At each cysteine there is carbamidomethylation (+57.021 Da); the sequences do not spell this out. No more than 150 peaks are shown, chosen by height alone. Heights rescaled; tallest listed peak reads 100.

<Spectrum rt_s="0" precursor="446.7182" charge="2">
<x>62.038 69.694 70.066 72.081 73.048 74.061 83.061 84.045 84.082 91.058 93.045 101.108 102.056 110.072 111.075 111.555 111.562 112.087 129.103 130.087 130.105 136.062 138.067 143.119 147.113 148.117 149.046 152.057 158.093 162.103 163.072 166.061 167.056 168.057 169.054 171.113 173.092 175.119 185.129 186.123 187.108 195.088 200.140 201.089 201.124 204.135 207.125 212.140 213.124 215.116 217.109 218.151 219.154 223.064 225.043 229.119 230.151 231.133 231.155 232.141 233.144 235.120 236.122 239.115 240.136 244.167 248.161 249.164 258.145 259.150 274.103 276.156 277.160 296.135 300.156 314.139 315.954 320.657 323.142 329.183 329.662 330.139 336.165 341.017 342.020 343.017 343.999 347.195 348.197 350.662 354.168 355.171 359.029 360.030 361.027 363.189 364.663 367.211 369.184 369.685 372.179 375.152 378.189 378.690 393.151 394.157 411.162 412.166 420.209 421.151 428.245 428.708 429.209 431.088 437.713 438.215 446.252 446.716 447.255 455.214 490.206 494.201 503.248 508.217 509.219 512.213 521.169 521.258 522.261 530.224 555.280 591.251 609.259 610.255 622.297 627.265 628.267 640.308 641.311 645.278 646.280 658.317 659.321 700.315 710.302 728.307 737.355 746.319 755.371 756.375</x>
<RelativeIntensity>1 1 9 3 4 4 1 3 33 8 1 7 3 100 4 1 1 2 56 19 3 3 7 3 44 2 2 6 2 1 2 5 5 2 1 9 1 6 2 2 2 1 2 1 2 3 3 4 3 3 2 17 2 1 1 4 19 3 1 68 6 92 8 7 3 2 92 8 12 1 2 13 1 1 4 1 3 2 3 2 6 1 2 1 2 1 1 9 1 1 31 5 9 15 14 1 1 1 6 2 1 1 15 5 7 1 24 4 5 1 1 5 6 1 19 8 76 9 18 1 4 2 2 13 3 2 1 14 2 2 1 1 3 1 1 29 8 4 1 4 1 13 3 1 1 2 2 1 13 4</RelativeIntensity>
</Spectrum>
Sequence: HPHTGDTK (almost certain, 99%)
Molecular formula: C37H57N13O13; Calculated monoisotopic mass: 891.4199 Da; Precursor neutral mass: 891.422 Da
Peak annotations:
70.066 imm. P
74.061 imm. T
84.082 imm. K-NH3
101.108 imm. K
110.072 imm. H
111.075 imm. H isotope
129.103 y1-H2O
130.087 y1-NH3
130.105 y1-H2O isotope
147.113 y1
148.117 y1 isotope
207.125 a2
217.109 b2-H2O
230.151 y2-H2O
231.133 y2-NH3
231.155 y2-H2O isotope
235.120 b2
236.122 b2 isotope
239.115 int HT
248.161 y2
249.164 y2 isotope
274.103 int TGD
296.135 int HTG
314.139 b6-H2O 2+
320.657 y6-H2O 2+
323.142 b6 2+
329.662 y6 2+
336.165 int PHT
354.168 b3-H2O
355.171 b3-H2O isotope
363.189 y3
364.663 b7-H2O 2+
369.184 y7-H2O 2+
369.685 y7-H2O 2+ isotope
372.179 b3
375.152 int TGDT
378.189 y7 2+
378.690 y7 2+ isotope
411.162 int HTGD
412.166 int HTGD isotope
420.209 y4
437.713 parent-H2O 2+
438.215 parent-H2O 2+ isotope
446.716 parent 2+
455.214 b4-H2O
503.248 y5-H2O
508.217 int PHTGD
509.219 int PHTGD isotope
521.258 y5
522.261 y5 isotope
627.265 b6-H2O
628.267 b6-H2O isotope
640.308 y6-H2O
641.311 y6-H2O isotope
645.278 b6
646.280 b6 isotope
658.317 y6
659.321 y6 isotope
728.307 b7-H2O
737.355 y7-H2O
746.319 b7
755.371 y7
756.375 y7 isotope

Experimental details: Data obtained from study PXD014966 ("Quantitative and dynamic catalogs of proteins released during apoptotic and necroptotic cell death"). Organism: Homo sapiens. Experimental condition: time: 3 h; method: label-free. Protein digestion was performed with trypsin. Peptides were fragmented with HCD.